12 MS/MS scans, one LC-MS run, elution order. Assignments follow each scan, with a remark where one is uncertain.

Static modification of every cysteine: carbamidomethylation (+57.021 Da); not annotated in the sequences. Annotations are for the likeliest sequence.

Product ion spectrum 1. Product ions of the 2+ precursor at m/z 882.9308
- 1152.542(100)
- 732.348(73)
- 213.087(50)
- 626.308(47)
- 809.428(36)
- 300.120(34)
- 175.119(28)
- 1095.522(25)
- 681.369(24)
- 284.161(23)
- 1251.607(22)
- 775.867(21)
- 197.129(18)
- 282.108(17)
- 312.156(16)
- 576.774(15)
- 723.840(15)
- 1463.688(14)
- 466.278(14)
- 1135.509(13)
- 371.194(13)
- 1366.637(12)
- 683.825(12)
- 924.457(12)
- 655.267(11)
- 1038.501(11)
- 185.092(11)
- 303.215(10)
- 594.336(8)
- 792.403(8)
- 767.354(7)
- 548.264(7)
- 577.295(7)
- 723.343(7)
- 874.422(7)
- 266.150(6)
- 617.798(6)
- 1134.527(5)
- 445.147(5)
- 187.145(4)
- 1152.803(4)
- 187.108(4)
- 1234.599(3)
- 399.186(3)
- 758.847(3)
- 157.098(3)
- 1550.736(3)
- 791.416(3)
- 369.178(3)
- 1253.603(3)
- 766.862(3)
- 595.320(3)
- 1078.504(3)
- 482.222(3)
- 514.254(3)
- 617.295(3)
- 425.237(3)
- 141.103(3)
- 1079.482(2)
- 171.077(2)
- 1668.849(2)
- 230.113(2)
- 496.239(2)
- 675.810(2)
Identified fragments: {"VG internal": 157.098, "y1": 175.119, "SP internal": 185.092, "a2": 187.145, "b2-H2O": 197.129, "PD internal": 213.087, "SPD-H2O internal": 282.108, "b3-H2O": 284.161, "SPD internal": 300.120, "y2": 303.215, "PDV internal": 312.156, "PDVG internal": 369.178, "SPDV internal": 399.186, "y3": 466.278, "b5-H2O": 496.239, "b5": 514.254, "y9++": 548.264, "y10++": 576.774, "y4": 594.336, "y11-NH3++": 617.798, "y11++": 626.308, "y5": 681.369, "y12++": 683.825, "y13-H2O++": 723.343, "y13-NH3++": 723.840, "y13++": 732.348, "y14-H2O++": 766.862, "y14-NH3++": 767.354, "y14++": 775.867, "y6-H2O": 791.416, "y6-NH3": 792.403, "y6": 809.428, "p-NH3++": 874.422, "y7": 924.457, "y8": 1038.501, "y9-NH3": 1078.504, "y9": 1095.522, "y10-H2O": 1134.527, "y10-NH3": 1135.509, "y10": 1152.542, "y11": 1251.607, "y12": 1366.637, "y13": 1463.688, "y14": 1550.736}
Sequence: LTSPDVGGNDQSQYKR
Estimated confidence: 0.99
Bonds covered: 14 of 15 | Precursor neutral mass: 1763.847 Da

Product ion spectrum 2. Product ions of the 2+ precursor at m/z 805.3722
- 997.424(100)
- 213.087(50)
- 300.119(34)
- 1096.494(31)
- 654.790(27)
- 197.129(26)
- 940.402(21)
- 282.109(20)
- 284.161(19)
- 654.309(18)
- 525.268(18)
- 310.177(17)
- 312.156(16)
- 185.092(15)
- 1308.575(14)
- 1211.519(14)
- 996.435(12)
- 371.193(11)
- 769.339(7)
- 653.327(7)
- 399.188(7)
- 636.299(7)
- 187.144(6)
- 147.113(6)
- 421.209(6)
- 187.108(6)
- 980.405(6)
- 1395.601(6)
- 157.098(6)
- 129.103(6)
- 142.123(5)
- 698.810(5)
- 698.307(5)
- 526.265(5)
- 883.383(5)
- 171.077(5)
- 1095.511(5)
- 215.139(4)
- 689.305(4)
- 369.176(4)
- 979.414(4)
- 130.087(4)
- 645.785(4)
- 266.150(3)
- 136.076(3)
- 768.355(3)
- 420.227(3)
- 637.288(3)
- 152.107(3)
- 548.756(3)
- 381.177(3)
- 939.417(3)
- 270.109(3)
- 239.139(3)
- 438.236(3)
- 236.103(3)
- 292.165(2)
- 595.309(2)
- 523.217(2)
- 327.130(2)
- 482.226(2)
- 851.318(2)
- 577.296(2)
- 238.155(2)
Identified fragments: {"y1-H2O": 129.103, "y1-NH3": 130.087, "imm. Y": 136.076, "y1": 147.113, "VG internal": 157.098, "SP internal": 185.092, "a2": 187.144, "b2-H2O": 197.129, "PD internal": 213.087, "b2": 215.139, "SPD-H2O internal": 282.109, "b3-H2O": 284.161, "y2-H2O": 292.165, "SPD internal": 300.119, "y2": 310.177, "PDV internal": 312.156, "PDVG internal": 369.176, "SPDV internal": 399.188, "y3-H2O": 420.227, "y3-NH3": 421.209, "y3": 438.236, "y4": 525.268, "y10++": 548.756, "b6-H2O": 595.309, "y5-NH3": 636.299, "y12-H2O++": 645.785, "y5": 653.327, "y12++": 654.790, "y13-H2O++": 689.305, "y13++": 698.307, "y13++ isotope": 698.810, "y6": 768.355, "y7": 883.383, "y8": 940.402, "y9-H2O": 979.414, "y9-NH3": 980.405, "y9": 997.424, "y10": 1096.494, "y11": 1211.519, "y12": 1308.575, "y13": 1395.601}
Sequence: LTSPDVGGN[Deamidated]DQSQYK
Estimated confidence: 0.90
Runners-up: LTSPDVGGNDQ[Deamidated]SQYK (confidence 0.10)
Bonds covered: 13 of 14 | Precursor neutral mass: 1608.730 Da

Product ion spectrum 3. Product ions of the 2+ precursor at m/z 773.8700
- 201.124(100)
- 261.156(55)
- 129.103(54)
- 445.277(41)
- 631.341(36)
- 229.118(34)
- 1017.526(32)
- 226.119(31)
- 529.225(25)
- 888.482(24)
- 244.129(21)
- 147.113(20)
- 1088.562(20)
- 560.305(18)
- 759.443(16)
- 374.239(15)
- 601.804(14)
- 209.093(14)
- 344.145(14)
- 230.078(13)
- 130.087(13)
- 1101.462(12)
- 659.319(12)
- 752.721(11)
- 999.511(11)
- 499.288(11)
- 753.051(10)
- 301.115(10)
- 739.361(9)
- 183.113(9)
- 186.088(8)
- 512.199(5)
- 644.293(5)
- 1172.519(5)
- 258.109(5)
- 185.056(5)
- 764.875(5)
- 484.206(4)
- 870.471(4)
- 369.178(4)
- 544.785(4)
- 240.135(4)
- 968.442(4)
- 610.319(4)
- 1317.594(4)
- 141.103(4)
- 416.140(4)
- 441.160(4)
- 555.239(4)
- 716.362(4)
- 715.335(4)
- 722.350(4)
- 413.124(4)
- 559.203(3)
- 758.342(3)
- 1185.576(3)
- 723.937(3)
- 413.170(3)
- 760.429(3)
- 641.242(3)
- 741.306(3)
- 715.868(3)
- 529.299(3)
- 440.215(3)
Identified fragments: {"y1-H2O": 129.103, "y1-NH3": 130.087, "y1": 147.113, "NA internal": 186.088, "a2": 201.124, "b2": 229.118, "DN internal": 230.078, "y2-NH3": 244.129, "ADA internal": 258.109, "y2": 261.156, "DNA internal": 301.115, "b3": 344.145, "y3": 374.239, "b4-NH3": 441.160, "y4": 445.277, "b5-NH3": 512.199, "b5": 529.225, "y10++": 544.785, "y5": 560.305, "y11++": 601.804, "y6": 631.341, "b6-NH3": 641.242, "y12++": 659.319, "y13++": 715.868, "y7": 759.443, "y8-H2O": 870.471, "y8": 888.482, "b9-H2O": 968.442, "y9-H2O": 999.511, "y9": 1017.526, "y10": 1088.562, "b10": 1101.462, "b11": 1172.519, "y11-NH3": 1185.576}
Sequence: DLDNAEEKADALNK selected as M+1
Estimated confidence: 0.90
Bonds covered: 13 of 13 | Precursor neutral mass: 1545.725 Da (M+1 peak)

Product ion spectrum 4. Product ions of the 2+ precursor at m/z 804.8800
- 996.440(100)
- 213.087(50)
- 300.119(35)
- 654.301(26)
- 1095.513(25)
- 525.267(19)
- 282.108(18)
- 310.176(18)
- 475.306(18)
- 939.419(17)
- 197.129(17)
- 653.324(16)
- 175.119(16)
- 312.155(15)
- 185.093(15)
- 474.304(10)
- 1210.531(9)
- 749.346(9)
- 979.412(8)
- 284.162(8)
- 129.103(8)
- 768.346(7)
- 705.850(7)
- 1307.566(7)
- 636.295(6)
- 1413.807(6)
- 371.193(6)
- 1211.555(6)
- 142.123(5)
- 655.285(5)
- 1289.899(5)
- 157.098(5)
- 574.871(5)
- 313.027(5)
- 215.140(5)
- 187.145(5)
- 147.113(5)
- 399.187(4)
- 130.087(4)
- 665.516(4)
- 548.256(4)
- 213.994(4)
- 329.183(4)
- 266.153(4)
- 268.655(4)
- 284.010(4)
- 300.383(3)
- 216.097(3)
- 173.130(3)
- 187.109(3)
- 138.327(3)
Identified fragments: {"y1-H2O": 129.103, "y1-NH3": 130.087, "y1": 147.113, "VG internal": 157.098, "SP internal": 185.093, "a2": 187.145, "b2-H2O": 197.129, "PD internal": 213.087, "b2": 215.140, "QS internal": 216.097, "SPD-H2O internal": 282.108, "b3-H2O": 284.162, "SPD internal": 300.119, "y2": 310.176, "PDV internal": 312.155, "SPDV internal": 399.187, "y4": 525.267, "y10++": 548.256, "y5-NH3": 636.295, "y5": 653.324, "y12++": 654.301, "y6": 768.346, "y8": 939.419, "y9-NH3": 979.412, "y9": 996.440, "y10": 1095.513, "y11": 1210.531, "y12": 1307.566}
Sequence: LTSPDVGGNDQSQYK
Estimated confidence: 0.99
Bonds covered: 11 of 14 | Precursor neutral mass: 1607.745 Da

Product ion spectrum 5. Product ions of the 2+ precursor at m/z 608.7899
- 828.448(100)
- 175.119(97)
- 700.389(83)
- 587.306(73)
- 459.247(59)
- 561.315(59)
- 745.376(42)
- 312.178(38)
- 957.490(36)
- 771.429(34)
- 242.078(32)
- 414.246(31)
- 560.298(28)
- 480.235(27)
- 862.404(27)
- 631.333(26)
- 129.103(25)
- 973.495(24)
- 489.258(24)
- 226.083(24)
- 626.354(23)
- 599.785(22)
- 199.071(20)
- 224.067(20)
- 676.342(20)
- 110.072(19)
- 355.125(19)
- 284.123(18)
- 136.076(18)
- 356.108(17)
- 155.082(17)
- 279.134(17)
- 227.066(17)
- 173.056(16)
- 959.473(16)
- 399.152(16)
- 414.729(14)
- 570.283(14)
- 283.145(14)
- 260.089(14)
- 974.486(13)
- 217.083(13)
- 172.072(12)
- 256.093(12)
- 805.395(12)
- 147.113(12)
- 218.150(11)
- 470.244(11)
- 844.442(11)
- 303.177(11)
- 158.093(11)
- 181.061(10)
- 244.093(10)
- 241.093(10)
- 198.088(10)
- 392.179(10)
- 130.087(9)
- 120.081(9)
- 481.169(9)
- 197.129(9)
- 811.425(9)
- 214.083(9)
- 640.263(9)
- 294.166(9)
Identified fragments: {"imm. H": 110.072, "imm. F": 120.081, "y1-NH3": 158.093, "b2": 173.056, "y1": 175.119, "SE-H2O internal": 199.071, "SE internal": 217.083, "b3-H2O": 242.078, "b3": 260.089, "y2-H2O": 294.166, "y2": 312.178, "y7++": 414.729, "y3": 459.247, "y8-H2O++": 470.244, "y4-NH3": 570.283, "y4": 587.306, "p-H2O++": 599.785, "y5": 700.389, "y6": 771.429, "y7-NH3": 811.425, "y7": 828.448, "y8": 957.490}
Sequence: N[Deamidated]GSEGALQFHR
Estimated confidence: 0.99
Bonds covered: 9 of 10 | Precursor neutral mass: 1215.565 Da

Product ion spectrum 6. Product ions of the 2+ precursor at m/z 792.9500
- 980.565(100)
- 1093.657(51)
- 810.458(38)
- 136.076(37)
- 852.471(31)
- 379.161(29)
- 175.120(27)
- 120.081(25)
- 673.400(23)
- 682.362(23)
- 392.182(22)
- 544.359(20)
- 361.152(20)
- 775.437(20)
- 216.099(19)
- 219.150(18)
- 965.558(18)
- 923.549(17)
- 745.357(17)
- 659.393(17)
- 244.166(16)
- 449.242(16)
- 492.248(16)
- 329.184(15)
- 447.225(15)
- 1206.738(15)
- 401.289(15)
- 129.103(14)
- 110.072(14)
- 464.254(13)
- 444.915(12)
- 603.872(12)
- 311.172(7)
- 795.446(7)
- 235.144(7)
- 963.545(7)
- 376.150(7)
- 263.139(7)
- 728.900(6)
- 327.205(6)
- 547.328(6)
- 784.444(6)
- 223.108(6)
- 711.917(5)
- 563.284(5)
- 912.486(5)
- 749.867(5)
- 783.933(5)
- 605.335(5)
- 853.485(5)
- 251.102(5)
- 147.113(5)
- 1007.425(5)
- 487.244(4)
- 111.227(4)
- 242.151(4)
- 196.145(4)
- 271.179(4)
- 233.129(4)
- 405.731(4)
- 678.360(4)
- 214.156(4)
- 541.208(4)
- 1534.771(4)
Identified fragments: {"imm. H": 110.072, "y1-H2O": 129.103, "imm. Y": 136.076, "y1": 147.113, "QL-CO internal": 214.156, "SQ internal": 216.099, "a2": 223.108, "QL internal": 242.151, "b2": 251.102, "SQL-H2O internal": 311.172, "SQL internal": 329.184, "b3-H2O": 361.152, "b3": 379.161, "y6++": 405.731, "a4": 464.254, "b4": 492.248, "y4": 544.359, "y9++": 547.328, "y10++": 603.872, "b5": 605.335, "y11-NH3++": 659.393, "y5": 673.400, "b7": 775.437, "p-H2O++": 783.933, "p-NH3++": 784.444, "y6": 810.458, "b8": 912.486, "y7": 923.549, "y8-NH3": 963.545, "y8": 980.565, "y9": 1093.657, "y10": 1206.738}
Sequence: YSQLLGLHEQLRK
Estimated confidence: 0.99
Bonds covered: 9 of 12 | Precursor neutral mass: 1583.885 Da

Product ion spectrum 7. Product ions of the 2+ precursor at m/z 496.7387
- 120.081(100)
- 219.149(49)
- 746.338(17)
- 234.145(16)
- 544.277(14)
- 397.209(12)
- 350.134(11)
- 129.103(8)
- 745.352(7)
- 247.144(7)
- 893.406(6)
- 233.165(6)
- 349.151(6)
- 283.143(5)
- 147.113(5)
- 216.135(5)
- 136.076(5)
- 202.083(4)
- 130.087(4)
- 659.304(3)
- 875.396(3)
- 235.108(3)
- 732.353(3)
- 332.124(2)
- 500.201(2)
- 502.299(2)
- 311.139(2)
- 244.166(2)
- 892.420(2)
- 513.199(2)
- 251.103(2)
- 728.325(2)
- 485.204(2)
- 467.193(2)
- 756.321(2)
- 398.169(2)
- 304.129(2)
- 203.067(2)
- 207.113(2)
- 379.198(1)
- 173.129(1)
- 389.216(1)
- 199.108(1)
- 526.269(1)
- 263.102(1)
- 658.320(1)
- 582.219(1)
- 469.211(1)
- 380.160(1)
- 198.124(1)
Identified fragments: {"imm. F": 120.081, "y1-H2O": 129.103, "y1-NH3": 130.087, "imm. Y": 136.076, "y1": 147.113, "SN[Deamidated] internal": 203.067, "FS-CO internal": 207.113, "y2-H2O": 216.135, "a2": 219.149, "y2": 234.145, "FS internal": 235.108, "b2": 247.144, "YS internal": 251.103, "N[Deamidated]F internal": 263.102, "FY-CO internal": 283.143, "FY internal": 311.139, "FSN[Deamidated]-H2O internal": 332.124, "FSN[Deamidated] internal": 350.134, "y3-H2O": 379.198, "FYS-H2O internal": 380.160, "y3": 397.209, "FYS internal": 398.169, "SN[Deamidated]FY internal": 513.199, "y4-H2O": 526.269, "y4": 544.277, "y5": 659.304, "y6-H2O": 728.325, "y6": 746.338, "y7-H2O": 875.396, "y7": 893.406}
Sequence: VFSN[Deamidated]FYSK
Estimated confidence: 0.99
Bonds covered: 7 of 7 | Precursor neutral mass: 991.463 Da

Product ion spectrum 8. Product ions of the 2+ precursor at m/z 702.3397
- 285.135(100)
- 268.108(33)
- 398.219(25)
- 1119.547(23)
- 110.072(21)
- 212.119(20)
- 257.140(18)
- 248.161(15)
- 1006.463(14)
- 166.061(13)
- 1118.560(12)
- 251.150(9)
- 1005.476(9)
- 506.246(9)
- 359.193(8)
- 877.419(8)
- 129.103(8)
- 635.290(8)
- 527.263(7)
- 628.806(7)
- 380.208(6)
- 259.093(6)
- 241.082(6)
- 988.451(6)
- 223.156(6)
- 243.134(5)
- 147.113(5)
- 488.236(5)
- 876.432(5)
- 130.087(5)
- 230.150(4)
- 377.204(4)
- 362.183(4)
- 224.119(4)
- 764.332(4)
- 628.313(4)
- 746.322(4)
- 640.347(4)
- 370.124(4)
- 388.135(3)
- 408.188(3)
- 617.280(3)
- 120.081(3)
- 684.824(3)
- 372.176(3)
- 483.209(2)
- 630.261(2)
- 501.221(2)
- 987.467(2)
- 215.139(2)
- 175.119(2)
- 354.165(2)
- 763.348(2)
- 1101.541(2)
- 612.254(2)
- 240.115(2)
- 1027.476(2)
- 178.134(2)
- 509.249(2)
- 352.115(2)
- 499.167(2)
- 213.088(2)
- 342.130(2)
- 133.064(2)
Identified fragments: {"imm. H": 110.072, "imm. F": 120.081, "y1-H2O": 129.103, "y1-NH3": 130.087, "y1": 147.113, "LE-CO internal": 215.139, "HL-CO internal": 223.156, "y2-H2O": 230.150, "Q[Deamidated]E-H2O internal": 241.082, "LE internal": 243.134, "y2": 248.161, "HL internal": 251.150, "a2": 257.140, "Q[Deamidated]E internal": 259.093, "b2": 285.135, "EIQ[Deamidated]-H2O internal": 354.165, "y3-H2O": 359.193, "Q[Deamidated]EE-H2O internal": 370.124, "EIQ[Deamidated] internal": 372.176, "y3": 377.204, "b3-H2O": 380.208, "Q[Deamidated]EE internal": 388.135, "b3": 398.219, "y4-H2O": 488.236, "EIQ[Deamidated]E internal": 501.221, "y4": 506.246, "b4-H2O": 509.249, "b4": 527.263, "y5-H2O": 617.280, "y10++": 628.806, "y5": 635.290, "b5": 640.347, "y6-H2O": 746.322, "y6": 764.332, "y7": 877.419, "y8-H2O": 988.451, "y8": 1006.463, "b8": 1027.476, "y9-H2O": 1101.541, "y9": 1119.547}
Sequence: FHLEIQ[Deamidated]EEETK
Estimated confidence: 0.99
Bonds covered: 10 of 10 | Precursor neutral mass: 1402.665 Da

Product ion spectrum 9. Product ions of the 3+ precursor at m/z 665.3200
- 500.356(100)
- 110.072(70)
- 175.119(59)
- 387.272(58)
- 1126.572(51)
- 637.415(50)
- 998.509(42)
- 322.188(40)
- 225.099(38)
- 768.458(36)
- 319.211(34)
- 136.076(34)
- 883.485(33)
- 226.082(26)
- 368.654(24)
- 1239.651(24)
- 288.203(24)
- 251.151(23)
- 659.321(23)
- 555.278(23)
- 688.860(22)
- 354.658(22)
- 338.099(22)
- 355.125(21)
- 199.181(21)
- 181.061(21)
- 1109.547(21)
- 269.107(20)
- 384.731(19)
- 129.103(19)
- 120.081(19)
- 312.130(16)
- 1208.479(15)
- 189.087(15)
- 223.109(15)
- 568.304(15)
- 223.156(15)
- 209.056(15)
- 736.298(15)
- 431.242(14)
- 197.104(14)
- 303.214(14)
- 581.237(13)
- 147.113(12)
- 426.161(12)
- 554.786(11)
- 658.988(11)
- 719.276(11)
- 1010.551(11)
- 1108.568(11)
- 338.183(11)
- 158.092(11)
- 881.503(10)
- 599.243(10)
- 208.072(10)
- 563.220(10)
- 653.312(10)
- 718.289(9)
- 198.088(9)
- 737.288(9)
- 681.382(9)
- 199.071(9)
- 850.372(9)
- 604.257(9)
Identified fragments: {"imm. H": 110.072, "y1-NH3": 158.092, "y1": 175.119, "HI-CO internal": 223.156, "b2-H2O": 225.099, "b2-NH3": 226.082, "HI internal": 251.151, "MH internal": 269.107, "y2": 288.203, "SSH internal": 312.130, "y5++": 319.211, "SHI internal": 338.183, "b3-NH3": 355.125, "b7-H2O++": 368.654, "y6++": 384.731, "y3": 387.272, "b4-NH3": 426.161, "y4": 500.356, "y9-H2O++": 554.786, "y9-NH3++": 555.278, "b6-H2O": 599.243, "b11-H2O++": 604.257, "y5": 637.415, "p-H2O+++": 658.988, "p-NH3+++": 659.321, "y11++": 688.860, "b7-H2O": 736.298, "b7-NH3": 737.288, "y6": 768.458, "b8-NH3": 850.372, "y7": 883.485, "y8": 998.509, "y9-H2O": 1108.568, "y9-NH3": 1109.547, "y9": 1126.572, "b11-NH3": 1208.479, "y10": 1239.651}
Sequence: QNEASSHIQDDMHLVIR selected as M+1
Estimated confidence: 0.65
Runners-up: QN[Deamidated]EASSHIQDDMHLVIR (confidence 0.10); Q[Deamidated]NEASSHIQDDMHLVIR (confidence 0.10)
Precursor neutral mass: 1992.938 Da (M+1 peak)

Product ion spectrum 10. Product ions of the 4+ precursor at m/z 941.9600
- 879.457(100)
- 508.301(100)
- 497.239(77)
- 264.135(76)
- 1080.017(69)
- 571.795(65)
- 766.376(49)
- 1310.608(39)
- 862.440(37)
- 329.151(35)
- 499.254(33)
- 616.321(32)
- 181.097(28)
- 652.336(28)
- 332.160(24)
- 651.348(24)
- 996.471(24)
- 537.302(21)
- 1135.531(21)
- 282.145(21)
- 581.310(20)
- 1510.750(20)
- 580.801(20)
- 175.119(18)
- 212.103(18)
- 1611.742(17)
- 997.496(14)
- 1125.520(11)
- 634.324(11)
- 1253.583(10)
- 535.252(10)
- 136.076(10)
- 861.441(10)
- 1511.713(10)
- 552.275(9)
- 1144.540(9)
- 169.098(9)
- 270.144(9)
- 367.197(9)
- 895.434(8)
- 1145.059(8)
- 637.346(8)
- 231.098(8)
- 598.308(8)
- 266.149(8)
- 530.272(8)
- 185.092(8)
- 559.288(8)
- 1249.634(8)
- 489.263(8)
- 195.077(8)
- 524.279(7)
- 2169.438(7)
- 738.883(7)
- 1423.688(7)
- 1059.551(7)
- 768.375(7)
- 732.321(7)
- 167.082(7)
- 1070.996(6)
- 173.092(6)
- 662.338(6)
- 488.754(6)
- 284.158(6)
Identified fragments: {"imm. Y": 136.076, "PS-H2O internal": 167.082, "TA internal": 173.092, "y1": 175.119, "PS internal": 185.092, "b2-NH3": 195.077, "b2": 212.103, "ET internal": 231.098, "y4": 508.301, "b6-NH3": 535.252, "PSGPVV internal": 537.302, "b6": 552.275, "b7-NH3": 634.324, "y5": 637.346, "b7": 651.348, "b8": 766.376, "b9-H2O": 861.441, "b9-NH3": 862.440, "b9": 879.457, "y7": 895.434, "y8": 996.471, "b11-H2O": 1059.551, "y19++": 1080.017, "y9": 1125.520, "y20-H2O++": 1135.531, "y20++": 1144.540, "b13": 1249.634, "y10": 1253.583, "y11": 1310.608, "y12": 1423.688, "y14": 1611.742}
Sequence: NPSGPVVDLPTTAQ[Deamidated]VEPSVTYTSLGQETEEEPHVR
Estimated confidence: 0.70
Runners-up: NPSGPVVDLPTTAQVEPSVTYTSLGQETEEEPHVR selected as M+1 (confidence 0.30)
Precursor neutral mass: 3763.811 Da

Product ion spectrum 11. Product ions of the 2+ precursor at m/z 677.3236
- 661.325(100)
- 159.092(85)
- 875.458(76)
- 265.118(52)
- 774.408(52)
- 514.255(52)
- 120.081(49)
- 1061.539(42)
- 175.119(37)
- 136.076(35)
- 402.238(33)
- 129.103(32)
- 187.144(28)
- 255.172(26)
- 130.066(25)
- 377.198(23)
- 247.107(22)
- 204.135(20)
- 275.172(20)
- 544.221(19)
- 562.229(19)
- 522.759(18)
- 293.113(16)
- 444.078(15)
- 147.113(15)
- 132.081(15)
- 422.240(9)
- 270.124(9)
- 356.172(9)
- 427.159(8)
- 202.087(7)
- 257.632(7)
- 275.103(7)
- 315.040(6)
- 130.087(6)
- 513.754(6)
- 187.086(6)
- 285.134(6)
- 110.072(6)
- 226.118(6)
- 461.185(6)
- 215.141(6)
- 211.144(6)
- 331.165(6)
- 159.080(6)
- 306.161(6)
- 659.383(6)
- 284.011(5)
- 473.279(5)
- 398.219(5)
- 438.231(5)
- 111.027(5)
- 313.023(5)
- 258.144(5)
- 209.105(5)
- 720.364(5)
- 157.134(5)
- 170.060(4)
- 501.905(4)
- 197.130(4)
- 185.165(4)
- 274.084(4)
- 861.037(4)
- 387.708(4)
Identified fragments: {"imm. H": 110.072, "imm. F": 120.081, "imm. Y": 136.076, "imm. W": 159.092, "y1": 175.119, "TI-CO internal": 187.144, "TI-H2O internal": 197.130, "HA internal": 209.105, "TI internal": 215.141, "a2": 265.118, "b2-H2O": 275.103, "FH internal": 285.134, "b2": 293.113, "y2": 306.161, "y5++": 331.165, "FHA internal": 356.172, "y3": 377.198, "y6++": 387.708, "IFH internal": 398.219, "y7++": 438.231, "b3-H2O": 461.185, "y4": 514.255, "y8-NH3++": 522.759, "b4-H2O": 562.229, "y5": 661.325, "y6": 774.408, "y7": 875.458, "y8": 1061.539}
Sequence: EYWTIFHAMR
Estimated confidence: 0.99
Bonds covered: 8 of 9 | Precursor neutral mass: 1352.633 Da

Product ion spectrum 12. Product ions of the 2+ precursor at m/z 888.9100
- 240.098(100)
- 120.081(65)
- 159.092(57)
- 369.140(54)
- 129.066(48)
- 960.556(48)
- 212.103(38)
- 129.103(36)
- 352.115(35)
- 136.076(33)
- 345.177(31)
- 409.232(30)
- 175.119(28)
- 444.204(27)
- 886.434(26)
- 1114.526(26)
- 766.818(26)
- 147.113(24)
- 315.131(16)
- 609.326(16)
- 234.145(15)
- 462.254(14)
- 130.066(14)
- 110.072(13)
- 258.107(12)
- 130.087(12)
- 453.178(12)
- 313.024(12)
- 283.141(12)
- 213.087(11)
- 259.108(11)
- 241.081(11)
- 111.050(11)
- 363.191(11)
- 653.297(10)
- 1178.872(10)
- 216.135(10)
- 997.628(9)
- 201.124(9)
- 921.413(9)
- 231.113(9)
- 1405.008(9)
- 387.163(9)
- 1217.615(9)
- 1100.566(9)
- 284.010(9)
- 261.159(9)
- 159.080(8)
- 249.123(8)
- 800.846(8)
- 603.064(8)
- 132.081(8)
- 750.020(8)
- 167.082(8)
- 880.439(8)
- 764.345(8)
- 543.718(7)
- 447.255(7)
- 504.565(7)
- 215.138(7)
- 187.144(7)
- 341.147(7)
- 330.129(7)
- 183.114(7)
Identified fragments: {"imm. F": 120.081, "y1-H2O": 129.103, "y1-NH3": 130.087, "imm. Y": 136.076, "y1": 147.113, "y2-H2O": 216.135, "y2": 234.145, "b2-H2O": 240.098, "b2-NH3": 241.081, "b2": 258.107, "y3-H2O": 345.177, "y3": 363.191, "b3-H2O": 369.140, "y4": 462.254, "y5": 609.326, "y7": 886.434, "y9": 1114.526}
Sequence: EQEFQDIYNFVESK selected as M+1
Estimated confidence: 0.90
Bonds covered: 8 of 13 | Precursor neutral mass: 1775.805 Da (M+1 peak)

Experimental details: Sample source (organism): Homo sapiens. Digestion: trypsin. The experiment used HCD for fragmentation.